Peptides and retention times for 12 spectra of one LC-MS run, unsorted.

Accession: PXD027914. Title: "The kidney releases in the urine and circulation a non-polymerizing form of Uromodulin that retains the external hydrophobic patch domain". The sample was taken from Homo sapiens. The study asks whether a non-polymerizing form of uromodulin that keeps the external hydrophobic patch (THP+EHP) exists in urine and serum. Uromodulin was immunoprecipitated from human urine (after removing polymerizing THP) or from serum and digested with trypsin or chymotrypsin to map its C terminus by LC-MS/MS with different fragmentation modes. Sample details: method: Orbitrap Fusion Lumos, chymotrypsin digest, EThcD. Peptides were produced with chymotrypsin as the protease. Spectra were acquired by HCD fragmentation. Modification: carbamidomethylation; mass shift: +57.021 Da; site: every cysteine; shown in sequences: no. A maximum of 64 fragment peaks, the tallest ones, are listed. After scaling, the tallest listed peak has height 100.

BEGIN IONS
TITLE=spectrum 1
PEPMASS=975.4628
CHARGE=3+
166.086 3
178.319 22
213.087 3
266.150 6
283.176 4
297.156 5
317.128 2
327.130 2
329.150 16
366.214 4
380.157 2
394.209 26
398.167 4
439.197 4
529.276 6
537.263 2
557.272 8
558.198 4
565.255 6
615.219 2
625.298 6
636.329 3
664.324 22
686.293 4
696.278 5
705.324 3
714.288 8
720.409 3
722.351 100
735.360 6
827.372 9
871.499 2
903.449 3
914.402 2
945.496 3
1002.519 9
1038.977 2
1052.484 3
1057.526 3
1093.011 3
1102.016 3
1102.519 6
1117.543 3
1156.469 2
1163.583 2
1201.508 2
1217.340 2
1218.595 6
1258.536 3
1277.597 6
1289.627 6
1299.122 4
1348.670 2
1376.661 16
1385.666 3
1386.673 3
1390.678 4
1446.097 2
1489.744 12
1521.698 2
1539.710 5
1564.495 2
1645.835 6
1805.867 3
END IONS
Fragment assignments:
ion	m/z
y1 +F	166.09
y2 +Y	329.15
y5 +PAQ	625.30
y6 +P	722.35
y12	1385.67
b4	327.13
b5 +A	398.17
b6 +C	558.20
b7 +G	615.22
b8 +V	714.29
b9 +I	827.37
b10 +S	914.40
b13 +ATD	1201.51
b14 +G	1258.54
b17 +PLA	1539.71
b22²⁺	1052.48
b23²⁺ +V	1102.02
y3-H2O	439.20
y6-NH3	705.32
b5-H2O	380.16
b8-H2O	696.28
b17-H2O	1521.70
b23-H2O²⁺	1093.01
a8	686.29
int(PD)	213.09
int(PPA)	266.15
int(PAQ)	297.16
int(CGV)	317.13
int(PPAQ)	394.21
int(PPAQY)	557.27
int(PCHGL)	565.26
int(PCHGLV)	664.32
b23²⁺+i	1102.52
y12+i	1386.67
Candidates:
1) GGPDACGVISATDGPLAPCHGLVPPAQYF | firm
Eluted at 132.4 min

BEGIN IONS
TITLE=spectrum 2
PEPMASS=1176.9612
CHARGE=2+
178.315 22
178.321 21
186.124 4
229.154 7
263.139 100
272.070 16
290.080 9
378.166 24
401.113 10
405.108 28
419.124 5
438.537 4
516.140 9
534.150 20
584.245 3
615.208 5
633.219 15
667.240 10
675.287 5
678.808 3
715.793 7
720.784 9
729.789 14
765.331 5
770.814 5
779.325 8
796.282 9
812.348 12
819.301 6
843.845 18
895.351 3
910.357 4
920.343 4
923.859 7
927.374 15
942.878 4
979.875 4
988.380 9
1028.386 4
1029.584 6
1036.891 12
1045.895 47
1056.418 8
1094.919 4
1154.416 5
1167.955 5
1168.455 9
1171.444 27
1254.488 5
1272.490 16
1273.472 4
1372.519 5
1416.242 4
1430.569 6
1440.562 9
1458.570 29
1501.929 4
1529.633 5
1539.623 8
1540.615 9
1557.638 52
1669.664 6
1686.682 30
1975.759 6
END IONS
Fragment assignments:
ion	m/z
y2 +PF	263.14
y3 +D	378.17
y5 +CE	667.24
y6 +E	796.28
y7 +V	895.35
b2 +GK	186.12
b6	675.29
b7 +H	812.35
b8 +D	927.37
b9 +E	1056.42
b10 +D	1171.44
b11 +T	1272.49
b12 +W	1458.57
b12²⁺	729.79
b13 +V	1557.64
b13²⁺	779.33
b14 +E	1686.68
b14²⁺	843.85
b15²⁺ +C	923.86
b16 +E	1975.76
b16²⁺	988.38
b17²⁺ +D	1045.90
b10-NH3	1154.42
b11-H2O	1254.49
b12-H2O	1440.56
b12-H2O²⁺	720.78
b13-H2O	1539.62
b13-NH3	1540.62
b13-NH3²⁺	770.81
b14-NH3	1669.66
b16-NH3²⁺	979.88
b17-H2O²⁺	1036.89
a12	1430.57
parent-H2O²⁺	1167.96
parent-NH3²⁺	1168.46
int(EC-H2O)	272.07
int(EC)	290.08
int(ECE-H2O)	401.11
int(CED)	405.11
int(ECE)	419.12
int(ECED)	534.15
Candidates:
1) GKNTCNHDEDTWVECEDPF | firm
Eluted at 61.3 min

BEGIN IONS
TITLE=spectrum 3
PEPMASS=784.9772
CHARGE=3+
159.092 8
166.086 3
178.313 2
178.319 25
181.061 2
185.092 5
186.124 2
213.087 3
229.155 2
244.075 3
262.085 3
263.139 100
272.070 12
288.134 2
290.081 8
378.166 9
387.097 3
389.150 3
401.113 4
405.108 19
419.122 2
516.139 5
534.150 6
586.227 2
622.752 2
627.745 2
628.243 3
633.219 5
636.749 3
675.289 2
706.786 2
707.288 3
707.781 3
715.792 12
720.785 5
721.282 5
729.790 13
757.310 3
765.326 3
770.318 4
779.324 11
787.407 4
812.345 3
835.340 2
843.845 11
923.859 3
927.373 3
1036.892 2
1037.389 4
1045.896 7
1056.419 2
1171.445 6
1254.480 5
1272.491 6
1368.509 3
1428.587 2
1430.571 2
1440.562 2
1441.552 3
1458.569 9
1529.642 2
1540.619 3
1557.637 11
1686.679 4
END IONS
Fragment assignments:
ion	m/z
y1 +F	166.09
y2 +P	263.14
y3 +D	378.17
b2 +GK	186.12
b6	675.29
b7 +H	812.35
b8 +D	927.37
b9 +E	1056.42
b10 +D	1171.45
b10²⁺	586.23
b11 +T	1272.49
b11²⁺	636.75
b12 +W	1458.57
b12²⁺	729.79
b13 +V	1557.64
b13²⁺	779.32
b14 +E	1686.68
b14²⁺	843.85
b15²⁺ +C	923.86
b17²⁺ +ED	1045.90
b11-H2O	1254.48
b11-H2O²⁺	627.75
b12-H2O	1440.56
b12-NH3	1441.55
b12-H2O²⁺	720.79
b12-NH3²⁺	721.28
b13-NH3	1540.62
b13-H2O²⁺	770.32
b17-H2O²⁺	1036.89
b17-NH3²⁺	1037.39
a12	1430.57
a13	1529.64
int(DP-CO)	185.09
int(DP)	213.09
int(TC-H2O)	244.08
int(TC)	262.09
int(EC-H2O)	272.07
int(TW)	288.13
int(EC)	290.08
int(CED-H2O)	387.10
int(VEC)	389.15
int(ECE-H2O)	401.11
int(CED)	405.11
int(ECE)	419.12
int(ECED)	534.15
imm W	159.09
b11-H2O²⁺+i	628.24
Candidates:
1) GKNTCNHDEDTWVECEDPF | firm
Eluted at 61.1 min

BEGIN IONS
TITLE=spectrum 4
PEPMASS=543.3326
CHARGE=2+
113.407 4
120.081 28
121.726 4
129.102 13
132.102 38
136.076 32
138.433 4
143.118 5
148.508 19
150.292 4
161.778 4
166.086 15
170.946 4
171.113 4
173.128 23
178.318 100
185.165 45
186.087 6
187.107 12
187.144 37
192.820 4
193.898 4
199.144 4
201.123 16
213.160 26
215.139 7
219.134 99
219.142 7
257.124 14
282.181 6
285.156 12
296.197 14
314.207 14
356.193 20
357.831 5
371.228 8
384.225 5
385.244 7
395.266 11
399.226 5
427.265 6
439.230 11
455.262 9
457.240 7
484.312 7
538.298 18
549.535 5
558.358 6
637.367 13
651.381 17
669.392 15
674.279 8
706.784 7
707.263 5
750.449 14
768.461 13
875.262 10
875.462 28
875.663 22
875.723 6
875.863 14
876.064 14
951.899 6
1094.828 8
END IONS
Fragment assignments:
ion	m/z
y1 +L	132.10
y2 +S	219.13
b2 +LV	213.16
b3 +T	314.21
b5 +VA	484.31
b7 +GQ	669.39
b8 +V	768.46
y2-H2O	201.12
b3-H2O	296.20
b4-H2O	395.27
b7-H2O	651.38
b8-H2O	750.45
a2	185.17
int(AGQ)	257.12
int(GQV)	285.16
int(VAGQ)	356.19
int(VTVA)	371.23
int(GQVV)	384.23
Candidates:
1) LVTVAGQVVSL | firm
Eluted at 101.4 min

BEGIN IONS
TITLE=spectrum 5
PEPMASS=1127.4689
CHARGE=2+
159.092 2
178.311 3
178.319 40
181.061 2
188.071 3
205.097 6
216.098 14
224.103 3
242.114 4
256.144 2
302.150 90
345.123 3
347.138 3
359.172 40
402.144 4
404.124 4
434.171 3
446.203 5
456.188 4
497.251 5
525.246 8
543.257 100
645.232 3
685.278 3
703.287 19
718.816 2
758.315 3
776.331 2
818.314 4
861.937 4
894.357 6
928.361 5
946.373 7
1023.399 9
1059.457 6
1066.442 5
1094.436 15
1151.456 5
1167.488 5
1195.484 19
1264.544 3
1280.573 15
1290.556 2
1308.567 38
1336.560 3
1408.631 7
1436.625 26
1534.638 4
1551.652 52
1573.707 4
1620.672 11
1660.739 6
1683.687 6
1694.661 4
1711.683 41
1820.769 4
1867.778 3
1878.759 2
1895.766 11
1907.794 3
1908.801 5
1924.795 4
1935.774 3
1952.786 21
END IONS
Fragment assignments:
ion	m/z
y1 +W	205.10
y2 +P	302.15
y3 +G	359.17
y4 +S	446.20
y5 +P	543.26
y6 +C	703.29
y7 +D	818.31
y8 +Q	946.37
y9 +L	1059.46
y14	1573.71
y15 +S	1660.74
y16 +C	1820.77
y17 +S	1907.79
b2 +SQ	216.10
b3 +M	347.14
b4 +S	434.17
b8	894.36
b9 +E	1023.40
b10 +A	1094.44
b11 +T	1195.48
b12 +L	1308.57
b13 +Q	1436.63
b13²⁺	718.82
b14 +D	1551.65
b14²⁺	776.33
b15 +C	1711.68
b17 +PS	1895.77
b18 +G	1952.79
y5-H2O	525.25
y6-H2O	685.28
y8-H2O	928.36
b12-H2O	1290.56
b14-NH3	1534.64
b15-NH3	1694.66
b18-NH3	1935.77
a10	1066.44
a11	1167.49
a12	1280.57
a13	1408.63
a15	1683.69
a17	1867.78
a18	1924.80
int(PSG-H2O)	224.10
int(PSG)	242.11
int(CPS)	345.12
int(CPSG)	402.14
int(QDC)	404.12
imm W	159.09
y17+i	1908.80
Candidates:
1) SQMSCSGREATLQDCPSGPW | firm
Eluted at 58.4 min

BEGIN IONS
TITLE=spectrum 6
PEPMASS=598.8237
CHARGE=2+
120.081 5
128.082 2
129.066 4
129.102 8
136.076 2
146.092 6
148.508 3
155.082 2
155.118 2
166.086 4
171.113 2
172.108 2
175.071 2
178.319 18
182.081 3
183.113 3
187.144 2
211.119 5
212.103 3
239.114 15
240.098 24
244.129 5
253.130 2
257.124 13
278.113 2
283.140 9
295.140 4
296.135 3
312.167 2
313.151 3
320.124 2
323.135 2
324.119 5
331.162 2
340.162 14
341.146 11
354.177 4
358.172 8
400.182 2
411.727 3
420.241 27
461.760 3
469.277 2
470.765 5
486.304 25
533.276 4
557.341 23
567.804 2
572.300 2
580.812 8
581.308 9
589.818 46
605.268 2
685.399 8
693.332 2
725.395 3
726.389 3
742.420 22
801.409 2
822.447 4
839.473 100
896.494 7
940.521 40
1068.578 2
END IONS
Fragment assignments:
ion	m/z
y4	486.30
y5 +A	557.34
y6 +Q	685.40
y7 +G	742.42
y8 +P	839.47
y8²⁺	420.24
y9 +T	940.52
y9²⁺	470.77
y10 +Q	1068.58
b2 +QQ	257.12
b3 +T	358.17
b10²⁺	533.28
y4-NH3	469.28
y7-NH3	725.40
y8-NH3	822.45
y8-NH3²⁺	411.73
y9-H2O²⁺	461.76
b2-H2O	239.11
b2-NH3	240.10
b3-H2O	340.16
b3-NH3	341.15
b7-H2O	693.33
parent-H2O²⁺	589.82
int(PG)	155.08
int(PGQ)	283.14
int(PGQA)	354.18
Candidates:
1) QQTPGQAPRTL | firm
Eluted at 14.9 min

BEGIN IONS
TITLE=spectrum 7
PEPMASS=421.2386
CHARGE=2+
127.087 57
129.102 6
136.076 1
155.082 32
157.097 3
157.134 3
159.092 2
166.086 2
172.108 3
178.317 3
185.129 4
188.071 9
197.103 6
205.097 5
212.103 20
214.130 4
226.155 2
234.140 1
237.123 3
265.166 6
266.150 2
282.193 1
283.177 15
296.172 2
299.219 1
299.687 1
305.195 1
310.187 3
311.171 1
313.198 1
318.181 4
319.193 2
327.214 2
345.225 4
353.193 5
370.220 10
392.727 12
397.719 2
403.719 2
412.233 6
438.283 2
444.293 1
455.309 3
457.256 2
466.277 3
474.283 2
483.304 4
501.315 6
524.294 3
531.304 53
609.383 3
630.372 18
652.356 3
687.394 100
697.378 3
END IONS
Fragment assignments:
ion	m/z
y1 +W	205.10
y2 +I	318.18
y3 +R	474.28
y4 +G	531.30
y5 +V	630.37
y6 +G	687.39
y7²⁺ +P	392.73
b2 +GP	155.08
b3 +G	212.10
b4 +V	311.17
b6 +GR	524.29
b7²⁺ +I	319.19
y3-NH3	457.26
b7-H2O²⁺	310.19
a2	127.09
a4	283.18
parent-H2O²⁺	412.23
int(GV-CO)	129.10
int(GV)	157.10
int(GR)	214.13
int(VGR)	313.20
int(GRI)	327.21
int(GVGR)	370.22
imm W	159.09
Candidates:
1) GPGVGRIW | firm
Eluted at 40.2 min

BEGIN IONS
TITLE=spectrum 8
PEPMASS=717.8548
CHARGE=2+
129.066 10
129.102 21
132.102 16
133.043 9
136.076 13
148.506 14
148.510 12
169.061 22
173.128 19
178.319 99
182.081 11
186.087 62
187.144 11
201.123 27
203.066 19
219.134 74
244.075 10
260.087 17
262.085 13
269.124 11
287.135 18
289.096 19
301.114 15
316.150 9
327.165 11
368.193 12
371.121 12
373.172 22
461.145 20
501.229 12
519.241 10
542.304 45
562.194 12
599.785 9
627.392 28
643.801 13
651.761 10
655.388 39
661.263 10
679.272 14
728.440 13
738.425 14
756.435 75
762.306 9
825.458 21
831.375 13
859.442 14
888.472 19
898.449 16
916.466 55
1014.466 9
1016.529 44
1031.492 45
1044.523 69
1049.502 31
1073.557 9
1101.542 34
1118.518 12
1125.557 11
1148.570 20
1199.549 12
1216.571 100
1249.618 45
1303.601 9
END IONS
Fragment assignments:
ion	m/z
y1 +L	132.10
y2 +S	219.13
y5 +QGD	519.24
y6 +C	679.27
y9 +RIT	1049.50
y10 +V	1148.57
y11 +T	1249.62
b2 +GQ	186.09
b3 +T	287.14
b5 +VR	542.30
b6 +I	655.39
b7 +T	756.44
b8 +C	916.47
b9 +Q	1044.52
b10 +G	1101.54
b11 +D	1216.57
b12 +S	1303.60
y2-H2O	201.12
y3-H2O	316.15
y4-H2O	373.17
y5-H2O	501.23
y6-H2O	661.26
y7-H2O	762.31
y9-H2O	1031.49
b2-NH3	169.06
b3-H2O	269.12
b4-H2O	368.19
b7-H2O	738.43
b8-H2O	898.45
b11-NH3	1199.55
b11-H2O²⁺	599.79
a6	627.39
a7	728.44
a8	888.47
a9	1016.53
a10	1073.56
int(DS)	203.07
int(TC-H2O)	244.08
int(GDS)	260.09
int(TC)	262.09
int(CQ)	289.10
int(QGD)	301.11
int(CQGD)	461.15
imm C(cam)	133.04
Candidates:
1) GQTVRITCQGDSL | firm
Eluted at 34.9 min

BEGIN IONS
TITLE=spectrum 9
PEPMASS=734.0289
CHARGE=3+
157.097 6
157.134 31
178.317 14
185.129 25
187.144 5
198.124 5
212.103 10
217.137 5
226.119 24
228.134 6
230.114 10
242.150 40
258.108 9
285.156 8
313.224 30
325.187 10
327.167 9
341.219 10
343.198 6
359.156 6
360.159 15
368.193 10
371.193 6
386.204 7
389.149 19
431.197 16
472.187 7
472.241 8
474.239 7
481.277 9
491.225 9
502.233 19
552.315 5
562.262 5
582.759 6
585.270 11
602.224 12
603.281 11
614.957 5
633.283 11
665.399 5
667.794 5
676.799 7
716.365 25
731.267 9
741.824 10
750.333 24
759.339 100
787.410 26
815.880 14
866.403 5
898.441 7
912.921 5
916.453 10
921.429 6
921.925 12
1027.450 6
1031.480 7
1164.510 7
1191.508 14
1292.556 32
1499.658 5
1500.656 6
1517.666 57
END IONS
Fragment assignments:
ion	m/z
y4	491.23
y5 +A	562.26
y7 +PK	787.41
y8 +E	916.45
y9 +D	1031.48
y10 +C	1191.51
y11 +T	1292.56
y13 +PQ	1517.67
y13²⁺	759.34
y14²⁺ +L	815.88
y15²⁺ +T	866.40
b2 +AL	185.13
b3 +G	242.15
b4 +V	341.22
y8-H2O	898.44
y13-H2O	1499.66
y13-H2O²⁺	750.33
y16-H2O²⁺	921.43
y16-NH3²⁺	921.93
b6-H2O	552.32
b7-H2O	665.40
a2	157.13
a4	313.22
int(GV)	157.10
int(PQ-CO)	198.12
int(QT-H2O)	212.10
int(PQ)	226.12
int(VQ)	228.13
int(QT)	230.11
int(GVQ)	285.16
int(QTL-H2O)	325.19
int(PQT)	327.17
int(QTL)	343.20
int(GVQT)	386.20
int(PQTCD)	602.22
int(PQTCDE)	731.27
y13-H2O+i	1500.66
Candidates:
1) ALGVQTLPQTCDEPKAHTSF | firm
Eluted at 55.7 min

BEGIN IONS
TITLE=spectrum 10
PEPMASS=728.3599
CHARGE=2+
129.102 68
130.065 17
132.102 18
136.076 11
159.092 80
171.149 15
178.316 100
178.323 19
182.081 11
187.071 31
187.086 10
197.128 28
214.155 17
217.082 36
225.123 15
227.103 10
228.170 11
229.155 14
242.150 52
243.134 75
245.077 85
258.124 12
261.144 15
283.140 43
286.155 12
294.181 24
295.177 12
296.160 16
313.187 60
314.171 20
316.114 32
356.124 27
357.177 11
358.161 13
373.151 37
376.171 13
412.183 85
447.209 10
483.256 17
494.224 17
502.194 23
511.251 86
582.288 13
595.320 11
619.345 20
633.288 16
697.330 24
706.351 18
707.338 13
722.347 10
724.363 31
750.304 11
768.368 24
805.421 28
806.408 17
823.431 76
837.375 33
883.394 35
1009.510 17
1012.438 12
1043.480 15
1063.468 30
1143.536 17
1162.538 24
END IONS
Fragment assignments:
ion	m/z
y1 +L	132.10
y2 +E	261.14
y3 +D	376.17
y4 +A	447.21
y5 +W	633.29
y10	1143.54
b2 +QL	242.15
b3 +A	313.19
b6 +PGQ	595.32
b7 +E	724.36
b8 +V	823.43
b9 +W	1009.51
y2-H2O	243.13
y3-H2O	358.16
b2-NH3	225.12
b3-H2O	295.18
b3-NH3	296.16
b7-H2O	706.35
b7-NH3	707.34
b8-H2O	805.42
b8-NH3	806.41
a2	214.16
int(PGQ)	283.14
int(ADE)	316.11
int(QEV)	357.18
int(WAD)	373.15
int(PGQE)	412.18
int(WADE)	502.19
int(PGQEV)	511.25
int(PGQEVW)	697.33
imm W	159.09
Candidates:
1) QLAPGQEVWADEL | firm
Eluted at 108.6 min

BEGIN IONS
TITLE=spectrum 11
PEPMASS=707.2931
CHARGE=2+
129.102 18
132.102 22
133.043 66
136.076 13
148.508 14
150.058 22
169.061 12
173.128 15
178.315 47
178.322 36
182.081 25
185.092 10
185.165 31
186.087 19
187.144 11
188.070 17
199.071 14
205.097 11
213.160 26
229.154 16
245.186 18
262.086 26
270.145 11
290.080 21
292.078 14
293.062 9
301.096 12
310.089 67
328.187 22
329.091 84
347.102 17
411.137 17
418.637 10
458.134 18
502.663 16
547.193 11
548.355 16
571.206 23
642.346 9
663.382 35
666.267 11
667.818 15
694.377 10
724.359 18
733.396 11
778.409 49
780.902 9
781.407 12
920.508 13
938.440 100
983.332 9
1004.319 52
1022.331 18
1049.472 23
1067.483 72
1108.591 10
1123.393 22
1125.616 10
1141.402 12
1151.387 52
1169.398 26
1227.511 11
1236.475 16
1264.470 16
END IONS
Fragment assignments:
ion	m/z
y1 +L	132.10
y2 +L	245.19
y4 +RF	548.36
y5 +D	663.38
y6 +D	778.41
y7 +C	938.44
y8 +E	1067.48
y9 +C	1227.51
b3 +EGC	347.10
b8	1022.33
b9 +F	1169.40
y8-H2O	1049.47
b2-H2O	169.06
b3-H2O	329.09
b4-H2O	458.13
b8-H2O	1004.32
b8-H2O²⁺	502.66
b9-H2O	1151.39
b10-H2O	1264.47
a9	1141.40
int(CE-CO)	262.09
int(CE)	290.08
int(CDDR)	547.19
imm C(cam)	133.04
Candidates:
1) EGCECDDRFLL | firm
Eluted at 62.8 min

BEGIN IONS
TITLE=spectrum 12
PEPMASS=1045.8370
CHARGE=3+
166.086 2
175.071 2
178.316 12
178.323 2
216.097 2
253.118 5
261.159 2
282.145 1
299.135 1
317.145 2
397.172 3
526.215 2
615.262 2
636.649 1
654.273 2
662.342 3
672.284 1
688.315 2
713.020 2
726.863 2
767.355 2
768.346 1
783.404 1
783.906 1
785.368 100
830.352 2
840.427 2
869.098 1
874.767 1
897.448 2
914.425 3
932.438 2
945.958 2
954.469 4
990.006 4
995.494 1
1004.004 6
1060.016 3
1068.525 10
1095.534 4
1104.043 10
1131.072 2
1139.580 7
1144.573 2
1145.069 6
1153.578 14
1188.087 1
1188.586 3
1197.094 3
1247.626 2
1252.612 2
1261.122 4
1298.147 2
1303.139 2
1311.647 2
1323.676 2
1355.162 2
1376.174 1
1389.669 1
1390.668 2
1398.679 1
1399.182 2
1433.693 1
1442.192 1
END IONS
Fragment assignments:
ion	m/z
y1 +F	166.09
y2 +S	253.12
y6	615.26
y8 +SQ	830.35
b11	1323.68
b11²⁺	662.34
b12²⁺ +E	726.86
b13²⁺ +L	783.40
b14²⁺ +N	840.43
b15²⁺ +N	897.45
b16²⁺ +N	954.47
b17²⁺ +V	1004.00
b18²⁺ +E	1068.53
b19²⁺ +A	1104.04
b20²⁺ +V	1153.58
b21²⁺ +S	1197.09
b22²⁺ +Q	1261.12
b23²⁺ +T	1311.65
b24²⁺ +S	1355.16
b25²⁺ +S	1398.68
b26²⁺ +S	1442.19
b16-NH3²⁺	945.96
b17-NH3²⁺	995.49
b18-NH3²⁺	1060.02
b19-NH3²⁺	1095.53
b20-H2O²⁺	1144.57
b20-NH3²⁺	1145.07
b21-H2O²⁺	1188.09
b21-NH3²⁺	1188.59
b22-NH3²⁺	1252.61
b23-NH3²⁺	1303.14
b25-H2O²⁺	1389.67
b26-NH3²⁺	1433.69
int(SQT-H2O)	299.14
int(SQT)	317.15
b13²⁺+i	783.91
b25²⁺+i	1399.18
Candidates:
1) QQERPIRNSVDELNNNVEAVSQTSSSSF | firm
Eluted at 72.7 min